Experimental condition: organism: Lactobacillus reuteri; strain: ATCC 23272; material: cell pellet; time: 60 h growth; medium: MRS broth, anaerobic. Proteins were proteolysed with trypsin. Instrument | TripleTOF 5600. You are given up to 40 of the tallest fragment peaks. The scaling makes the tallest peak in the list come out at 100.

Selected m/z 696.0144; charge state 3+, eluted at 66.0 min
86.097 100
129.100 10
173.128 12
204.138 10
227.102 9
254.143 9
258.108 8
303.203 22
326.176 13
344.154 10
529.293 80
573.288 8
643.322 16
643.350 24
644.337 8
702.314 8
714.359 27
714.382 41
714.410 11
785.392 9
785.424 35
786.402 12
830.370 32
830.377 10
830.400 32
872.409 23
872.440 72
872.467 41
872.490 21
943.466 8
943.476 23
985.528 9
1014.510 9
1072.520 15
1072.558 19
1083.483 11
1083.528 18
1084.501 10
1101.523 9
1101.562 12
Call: TKDDIEQIASISAANPEVGK
Confidence: high, 99%
Modified residues: none | Elemental formula: C88H148N24O34 | Explained intensity: 68% | Backbone bonds with an ion: 13 of 19 | Observed mass: 2085.021 Da | Residues the ladder does not order: T1-I5, P16-E17, G19-K20
Interpreted peaks: 86.097 imm(L/I); 529.293 y5; 872.440 y9; 714.382 y7; 785.424 y8; 830.400 b7; 643.350 y6; 943.476 b8; 303.203 y3; 1072.558 y11; 1083.528 b10-H2O; 326.176 internal PEV; 129.100 y1-H2O; 344.154 internal SAAN; 1084.501 b10-NH3; 204.138 y2; 1101.523 b10; 985.528 y10; 227.102 internal PE; 1014.510 b9; 258.108 internal EQ; 573.288 b5; 702.314 b6